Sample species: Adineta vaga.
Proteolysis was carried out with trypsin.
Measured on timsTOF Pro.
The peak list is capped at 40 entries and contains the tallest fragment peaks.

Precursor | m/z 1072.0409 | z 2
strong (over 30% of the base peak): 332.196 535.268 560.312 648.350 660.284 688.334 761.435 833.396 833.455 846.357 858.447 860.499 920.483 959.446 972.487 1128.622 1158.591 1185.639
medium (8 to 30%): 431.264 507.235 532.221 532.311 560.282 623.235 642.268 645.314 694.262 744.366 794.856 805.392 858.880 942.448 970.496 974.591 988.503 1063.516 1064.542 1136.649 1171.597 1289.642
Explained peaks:
532.221  b(5)
560.282  y(5)
642.268  b(6)-H2O
660.284  b(6)
688.334  y(6)
846.357  b(7)
858.447  y(8)
959.446  b(8)
972.487  y(9)
1063.516  p-NH3++
1171.597  b(10)
Candidate: TDDSLQWLLVNGIQAQEGR - 0.90
PTMs: none
Error: -1.5 ppm
Bonds covered: 8 of 18
Measured neutral mass: 2142.067 Da
Stretches of unproven order: T1-L5, L9-V10, G12-I13, A15-R19